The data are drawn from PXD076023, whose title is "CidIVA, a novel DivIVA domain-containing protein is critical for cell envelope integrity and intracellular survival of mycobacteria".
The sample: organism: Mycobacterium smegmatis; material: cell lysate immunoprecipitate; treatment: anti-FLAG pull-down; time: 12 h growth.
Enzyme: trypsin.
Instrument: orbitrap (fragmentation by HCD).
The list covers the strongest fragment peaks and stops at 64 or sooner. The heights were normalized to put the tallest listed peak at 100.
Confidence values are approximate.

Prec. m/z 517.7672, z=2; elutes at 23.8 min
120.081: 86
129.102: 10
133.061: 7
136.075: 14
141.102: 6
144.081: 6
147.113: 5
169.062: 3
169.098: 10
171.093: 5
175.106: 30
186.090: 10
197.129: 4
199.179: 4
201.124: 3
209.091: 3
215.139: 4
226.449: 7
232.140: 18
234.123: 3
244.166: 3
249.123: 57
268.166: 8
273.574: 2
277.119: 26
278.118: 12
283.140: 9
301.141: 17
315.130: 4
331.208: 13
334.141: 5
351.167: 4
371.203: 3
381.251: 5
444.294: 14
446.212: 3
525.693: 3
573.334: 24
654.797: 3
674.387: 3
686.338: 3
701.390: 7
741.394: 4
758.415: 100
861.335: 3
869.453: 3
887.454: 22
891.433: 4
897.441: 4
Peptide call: FEGQELVGR - 99%
Explained intensity: 64%
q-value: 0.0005
Precursor neutral mass: 1033.520 Da
Order not fixed by the main ion series: G8-R9
Fragment ions:
758.415,y7
120.081,imm(F)
249.123,a2
277.119,b2
573.334,y5
887.454,y8
232.140,y2
444.294,y4
331.208,y3
701.390,y6
334.141,b3
741.394,y7-NH3
315.130,int. EGQ
869.453,y8-H2O
371.203,y7-NH3++